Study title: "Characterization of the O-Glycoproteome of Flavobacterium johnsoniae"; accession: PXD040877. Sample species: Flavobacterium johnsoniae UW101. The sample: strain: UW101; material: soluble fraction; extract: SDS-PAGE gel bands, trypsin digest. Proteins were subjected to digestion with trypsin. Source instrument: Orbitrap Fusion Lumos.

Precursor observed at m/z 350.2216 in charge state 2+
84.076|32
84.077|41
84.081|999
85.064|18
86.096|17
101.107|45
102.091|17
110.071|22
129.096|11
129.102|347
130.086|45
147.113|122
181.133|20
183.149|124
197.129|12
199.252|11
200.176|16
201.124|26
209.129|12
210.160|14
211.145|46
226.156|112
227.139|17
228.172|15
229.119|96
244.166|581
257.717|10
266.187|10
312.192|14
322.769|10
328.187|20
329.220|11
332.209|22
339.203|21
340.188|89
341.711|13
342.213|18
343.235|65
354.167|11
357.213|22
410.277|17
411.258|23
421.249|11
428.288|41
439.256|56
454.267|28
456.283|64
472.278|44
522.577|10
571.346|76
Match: VSVAVPK
Estimated confidence: leaning
Alternatives: nothing close
What each peak is:
* 84.081 = K-NH3 immonium
* 244.166 = y2
* 129.102 = y1-H2O
* 147.113 = y1
* 226.156 = y2-H2O
* 343.235 = y3
* 456.283 = b5
* 101.107 = K immonium
* 130.086 = y1-NH3
* 428.288 = a5
* 357.213 = b4
* 339.203 = b4-H2O
* 227.139 = y2-NH3
* 341.711 = precursor-NH3(2+)
* 329.220 = a4